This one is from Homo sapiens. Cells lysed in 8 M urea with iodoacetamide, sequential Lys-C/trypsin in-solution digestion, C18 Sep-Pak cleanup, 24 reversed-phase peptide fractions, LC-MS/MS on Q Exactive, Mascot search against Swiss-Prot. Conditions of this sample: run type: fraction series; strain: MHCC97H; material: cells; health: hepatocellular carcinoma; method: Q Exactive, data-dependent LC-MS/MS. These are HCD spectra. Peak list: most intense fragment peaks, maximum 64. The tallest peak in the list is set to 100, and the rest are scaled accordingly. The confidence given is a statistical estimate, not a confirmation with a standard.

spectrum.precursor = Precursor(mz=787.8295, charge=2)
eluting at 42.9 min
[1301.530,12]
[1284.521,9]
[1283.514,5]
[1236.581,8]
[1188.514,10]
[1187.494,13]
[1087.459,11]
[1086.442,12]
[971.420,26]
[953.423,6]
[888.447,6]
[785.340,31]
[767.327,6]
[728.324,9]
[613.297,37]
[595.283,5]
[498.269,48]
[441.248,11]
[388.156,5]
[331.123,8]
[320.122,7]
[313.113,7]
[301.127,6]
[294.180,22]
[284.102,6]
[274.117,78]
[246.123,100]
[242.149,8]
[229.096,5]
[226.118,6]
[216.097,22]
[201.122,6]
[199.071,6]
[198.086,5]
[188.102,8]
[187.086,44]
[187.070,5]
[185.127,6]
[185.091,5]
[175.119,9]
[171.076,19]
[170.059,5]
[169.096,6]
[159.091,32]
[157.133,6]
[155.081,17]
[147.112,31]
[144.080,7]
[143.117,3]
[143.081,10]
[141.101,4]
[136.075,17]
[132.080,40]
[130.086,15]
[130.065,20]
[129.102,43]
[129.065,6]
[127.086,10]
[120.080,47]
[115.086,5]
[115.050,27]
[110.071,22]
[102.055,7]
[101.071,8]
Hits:
1. SWNTDWGDN[Deamidated]GFFK 0.99
Formula: C73H91N17O23
Theoretical neutral mass: 1573.6474 Da
Bond coverage: 11 of 12
Source protein: Cathepsin B (CTSB, P07858)
Residues: 299-311
Protein's organism: Homo sapiens
Neutral mass: 1573.644 Da
Peak assignments: 147.112 -> y1; 294.180 -> y2; 441.248 -> y3; 498.269 -> y4; 613.297 -> y5; 728.324 -> y6; 785.340 -> y7; 971.420 -> y8; 1086.442 -> y9; 1187.494 -> y10; 1301.530 -> y11; 274.117 -> b2; 388.156 -> b3; 129.102 -> y1-18; 130.086 -> y1-17; 767.327 -> y7-18; 1284.521 -> y11-17; 246.123 -> a2; 188.102 -> internal NT-28; 198.086 -> internal NT-18; 216.097 -> internal NT; 301.127 -> internal WN; 313.113 -> internal NTD-18; 320.122 -> internal N[Deamidated]GF; 331.123 -> internal NTD; 120.080 -> immonium F; 159.091 -> immonium W